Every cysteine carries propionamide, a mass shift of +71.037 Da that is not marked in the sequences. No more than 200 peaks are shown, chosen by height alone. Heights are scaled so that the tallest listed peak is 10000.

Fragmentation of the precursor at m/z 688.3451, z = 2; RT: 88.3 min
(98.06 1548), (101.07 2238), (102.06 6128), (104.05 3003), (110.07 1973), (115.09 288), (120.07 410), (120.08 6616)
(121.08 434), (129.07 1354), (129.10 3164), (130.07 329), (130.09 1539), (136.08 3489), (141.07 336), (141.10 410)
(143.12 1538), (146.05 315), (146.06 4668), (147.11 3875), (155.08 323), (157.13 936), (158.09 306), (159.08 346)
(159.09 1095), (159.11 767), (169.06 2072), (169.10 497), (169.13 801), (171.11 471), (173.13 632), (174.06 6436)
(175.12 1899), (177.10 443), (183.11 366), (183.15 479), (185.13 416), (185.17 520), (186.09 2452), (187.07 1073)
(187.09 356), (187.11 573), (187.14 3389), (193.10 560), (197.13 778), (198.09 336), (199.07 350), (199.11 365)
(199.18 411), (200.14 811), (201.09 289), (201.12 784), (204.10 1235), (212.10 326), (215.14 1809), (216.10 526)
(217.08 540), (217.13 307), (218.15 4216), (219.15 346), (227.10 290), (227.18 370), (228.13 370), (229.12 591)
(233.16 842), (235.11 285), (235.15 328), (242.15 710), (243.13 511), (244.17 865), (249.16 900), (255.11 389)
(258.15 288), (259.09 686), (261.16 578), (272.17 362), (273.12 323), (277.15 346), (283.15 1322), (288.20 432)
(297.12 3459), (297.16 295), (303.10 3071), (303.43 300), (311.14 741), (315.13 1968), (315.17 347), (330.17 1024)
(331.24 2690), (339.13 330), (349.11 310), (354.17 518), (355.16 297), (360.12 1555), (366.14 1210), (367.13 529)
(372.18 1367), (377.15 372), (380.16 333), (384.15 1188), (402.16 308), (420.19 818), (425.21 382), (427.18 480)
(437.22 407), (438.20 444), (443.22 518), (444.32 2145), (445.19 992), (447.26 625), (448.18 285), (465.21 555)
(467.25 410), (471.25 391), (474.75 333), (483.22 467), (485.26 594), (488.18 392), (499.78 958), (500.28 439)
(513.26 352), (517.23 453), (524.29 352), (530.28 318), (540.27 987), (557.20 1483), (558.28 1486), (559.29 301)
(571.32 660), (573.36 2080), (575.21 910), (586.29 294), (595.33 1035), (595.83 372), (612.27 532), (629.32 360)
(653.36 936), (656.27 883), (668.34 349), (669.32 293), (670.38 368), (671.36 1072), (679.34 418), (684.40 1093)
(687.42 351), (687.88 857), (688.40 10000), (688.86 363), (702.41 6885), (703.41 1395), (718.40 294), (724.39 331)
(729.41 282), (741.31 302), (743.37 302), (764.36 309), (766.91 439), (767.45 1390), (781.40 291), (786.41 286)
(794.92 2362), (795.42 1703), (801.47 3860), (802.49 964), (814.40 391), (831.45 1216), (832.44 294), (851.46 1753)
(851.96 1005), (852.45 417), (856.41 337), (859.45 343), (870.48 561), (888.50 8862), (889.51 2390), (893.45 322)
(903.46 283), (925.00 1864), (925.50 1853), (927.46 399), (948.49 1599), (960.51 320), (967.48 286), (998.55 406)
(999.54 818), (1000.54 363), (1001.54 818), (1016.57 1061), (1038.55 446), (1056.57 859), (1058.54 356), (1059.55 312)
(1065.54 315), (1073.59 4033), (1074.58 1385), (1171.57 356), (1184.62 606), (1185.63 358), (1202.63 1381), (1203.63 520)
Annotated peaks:
y(1)+	147.11
y(2)+	218.15
y(3)+	331.24
y(4)+	444.32
y(5)+	573.36
y(6)+	702.41
y(7)+	801.47
y(8)+	888.50
y(9)+	1016.57
y(10)+	1073.59
y(11)+	1202.63
b(1)+	174.06
b(2)+	303.10
b(3)+	360.12
b(4)+	488.18
b(5)+	575.21
y(1)-H2O+	129.10
y(1)-NH3+	130.09
y(2)-H2O+	200.14
y(2)-NH3+	201.12
y(6)-H2O+	684.40
y(9)-H2O+	998.55
y(9)-NH3+	999.54
y(9)-H2O++	499.78
y(11)-H2O+	1184.62
b(5)-H2O+	557.20
b(6)-H2O+	656.27
a(1)+	146.06
parent-H2O++	679.34
internal LA-CO	157.13
internal GQ-CO	158.09
internal EG-CO	159.08
internal SV-CO	159.11
internal EG-H2O	169.06
internal SV-H2O	169.10
internal LA	185.13
internal GQ	186.09
internal EG	187.07
internal SV	187.11
internal QS-H2O	198.09
internal LL-CO	199.18
internal EL-CO	215.14
internal QS	216.10
internal LL	227.18
internal VE	229.12
internal EL	243.13
internal GQS-H2O	255.11
internal EE	259.09
internal GQS	273.12
internal EGQ-H2O	297.12
internal QSV-H2O	297.16
internal EGQ	315.13
internal QSV	315.17
internal EEL	372.18
internal EGQS	402.16
internal SVEE	445.19
internal EELL	485.26
imm(Q)	101.07
imm(E)	102.06
imm(M)	104.05
internal GQ M+1	187.09
y(2)+ M+1	219.15
y(9)-H2O++ M+1	500.28
y(6)+ M+1	703.41
y(8)+ M+1	889.51
y(9)-NH3+ M+1	1000.54
y(10)+ M+1	1074.58
y(11)-H2O+ M+1	1185.63
y(11)+ M+1	1203.63
Proposed sequence: [Acetyl]-MEGQSVEELLAK - confident, 99%
Calculated mass: 1374.6701 Da
Share of listed intensity explained: 53%
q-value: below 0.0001

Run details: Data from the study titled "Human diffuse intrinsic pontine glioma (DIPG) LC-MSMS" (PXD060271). This one is from Homo sapiens. The protein sample was treated with trypsin for digestion. Spectra were acquired by HCD fragmentation; the instrument was Q Exactive HF.